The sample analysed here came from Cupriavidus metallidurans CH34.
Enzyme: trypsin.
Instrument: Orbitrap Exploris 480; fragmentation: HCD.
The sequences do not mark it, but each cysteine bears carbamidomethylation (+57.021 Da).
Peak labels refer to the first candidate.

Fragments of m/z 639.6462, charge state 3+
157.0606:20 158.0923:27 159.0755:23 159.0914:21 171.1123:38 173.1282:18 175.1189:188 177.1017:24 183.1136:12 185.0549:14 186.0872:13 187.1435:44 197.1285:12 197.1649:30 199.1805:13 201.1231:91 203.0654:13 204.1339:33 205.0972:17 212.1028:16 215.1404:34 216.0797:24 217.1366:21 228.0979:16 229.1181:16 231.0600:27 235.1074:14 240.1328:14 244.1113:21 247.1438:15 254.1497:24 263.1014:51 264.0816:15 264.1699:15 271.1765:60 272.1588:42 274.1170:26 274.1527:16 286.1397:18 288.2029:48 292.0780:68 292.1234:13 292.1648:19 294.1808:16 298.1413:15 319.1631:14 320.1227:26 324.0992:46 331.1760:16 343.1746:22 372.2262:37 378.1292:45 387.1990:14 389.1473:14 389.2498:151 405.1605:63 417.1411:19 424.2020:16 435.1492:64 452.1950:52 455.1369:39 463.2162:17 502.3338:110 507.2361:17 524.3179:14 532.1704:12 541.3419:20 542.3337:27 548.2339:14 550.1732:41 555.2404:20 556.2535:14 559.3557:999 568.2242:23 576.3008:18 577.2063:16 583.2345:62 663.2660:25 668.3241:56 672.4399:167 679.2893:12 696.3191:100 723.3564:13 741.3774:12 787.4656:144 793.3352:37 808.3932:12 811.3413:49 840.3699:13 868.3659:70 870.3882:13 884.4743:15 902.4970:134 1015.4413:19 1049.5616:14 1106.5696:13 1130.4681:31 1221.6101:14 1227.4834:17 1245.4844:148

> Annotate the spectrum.
175.1189 y1 +R, 288.2029 y2 +L, 389.2498 y3 +T, 502.3338 y4 +L, 559.3557 y5 +G, 672.4399 y6 +I, 787.4656 y7 +D, 902.4970 y8 +D, 1049.5616 y9 +F, 1221.6101 y11 +N(deam)G, 292.1648 b2 +KY, 452.1950 b3 +C, 583.2345 b4 +M, 292.1234 b4++, 696.3191 b5 +L, 811.3413 b6 +N(deam), 868.3659 b7 +G, 1015.4413 b8 +F, 1130.4681 b9 +D, 1245.4844 b10 +D, 158.0923 y1-NH3, 271.1765 y2-NH3, 372.2262 y3-NH3, 541.3419 y5-H2O, 542.3337 y5-NH3, 884.4743 y8-H2O, 274.1527 b2-H2O, 679.2893 b5-NH3, 793.3352 b6-H2O, 1227.4834 b10-H2O, 264.1699 a2, 424.2020 a3, 555.2404 a4, 668.3241 a5, 840.3699 a7, 171.1123 IG internal, 177.1017 GF-CO internal, 187.1435 LT-CO internal, 197.1285 LT-H2O internal, 201.1231 LN(deam)-CO internal, 203.0654 DD-CO internal, 205.0972 GF internal, 215.1404 LT internal, 229.1181 LN(deam) internal, 231.0600 DD internal, 235.1074 FD-CO internal, 254.1497 GLT-H2O internal, 263.1014 FD internal, 264.0816 CM-CO internal, 272.1588 GLT internal, 286.1397 LN(deam)G internal, 292.0780 CM internal, 320.1227 N(deam)GF internal, 324.0992 YC internal, 378.1292 FDD internal, 405.1605 CML internal, 435.1492 N(deam)GFD internal, 568.2242 YCML internal

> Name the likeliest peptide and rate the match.
KYCMLN(deam)GFDDIGLTLR
Reliability: 99%